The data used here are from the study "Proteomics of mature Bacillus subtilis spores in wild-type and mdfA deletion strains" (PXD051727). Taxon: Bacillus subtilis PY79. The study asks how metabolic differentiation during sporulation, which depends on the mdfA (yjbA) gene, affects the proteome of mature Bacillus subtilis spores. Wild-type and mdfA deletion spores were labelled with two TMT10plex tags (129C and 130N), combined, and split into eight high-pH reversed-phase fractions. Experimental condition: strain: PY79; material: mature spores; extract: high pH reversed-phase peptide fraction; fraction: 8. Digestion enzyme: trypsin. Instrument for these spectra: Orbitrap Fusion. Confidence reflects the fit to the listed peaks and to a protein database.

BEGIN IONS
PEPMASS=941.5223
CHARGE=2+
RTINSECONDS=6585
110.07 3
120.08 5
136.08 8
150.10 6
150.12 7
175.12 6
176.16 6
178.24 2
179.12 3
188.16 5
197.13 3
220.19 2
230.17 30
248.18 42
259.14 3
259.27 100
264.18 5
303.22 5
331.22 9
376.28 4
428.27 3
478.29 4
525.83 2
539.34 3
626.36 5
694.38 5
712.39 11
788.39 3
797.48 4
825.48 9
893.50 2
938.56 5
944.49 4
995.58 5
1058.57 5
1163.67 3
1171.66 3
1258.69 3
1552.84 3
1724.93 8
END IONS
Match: (+229.16)-TFFSLLGVSYYVTR, 0.99
PTMs: a TMT 6/10/11-plex tag on the N-terminus | Molecular formula: C88[13C]4H137N18[15N]O23 | Calculated monoisotopic mass: 1881.0239 Da | Precursor mass error: +3.3 ppm | Explained intensity: 34% | Organism: Bacillus subtilis | Precursor neutral mass: 1881.030 Da | Order not shown by the fragments: F3-S4, S9-T13
Assignments: 230.17 (tag ion), 712.39 (b4), 825.48 (b5), 331.22 (b1), 136.08 (imm(Y)), 175.12 (y1), 995.58 (b7), 303.22 (a1), 120.08 (imm(F)), 938.56 (b6), 694.38 (b4-H2O), 944.49 (y8), 478.29 (b2), 797.48 (a5), 259.14 (y2-NH3), 1163.67 (b9-H2O), 788.39 (y6)